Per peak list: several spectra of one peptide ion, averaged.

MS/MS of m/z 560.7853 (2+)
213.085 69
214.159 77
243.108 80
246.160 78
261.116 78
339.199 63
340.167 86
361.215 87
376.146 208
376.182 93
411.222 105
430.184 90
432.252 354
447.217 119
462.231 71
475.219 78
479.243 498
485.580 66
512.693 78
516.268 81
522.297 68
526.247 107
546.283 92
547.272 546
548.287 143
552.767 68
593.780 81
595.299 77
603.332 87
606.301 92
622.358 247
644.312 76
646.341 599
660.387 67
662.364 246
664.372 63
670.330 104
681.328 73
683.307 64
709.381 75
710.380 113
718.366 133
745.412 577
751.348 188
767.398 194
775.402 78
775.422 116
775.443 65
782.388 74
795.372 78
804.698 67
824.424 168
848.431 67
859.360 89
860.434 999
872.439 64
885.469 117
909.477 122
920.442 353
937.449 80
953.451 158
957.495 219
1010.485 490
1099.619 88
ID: YPDVVDAVSR [99%]
PTMs: none | Stretches of unproven order: V8-R10
Assignments: {"y_3": 361.215, "y_4": 432.252, "y_5": 547.272, "y_6": 646.341, "y_7": 745.412, "y_8": 860.434, "y_9": 957.495, "y_9^2": 479.243, "b_2": 261.116, "b_3": 376.146, "b_4": 475.219, "b_2-H2O": 243.108, "a_4": 447.217, "internal PD": 213.085, "internal PDVV": 411.222, "internal PDVVD": 526.247}

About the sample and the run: The sample originates from Zea mays. The method of fragmentation was CID.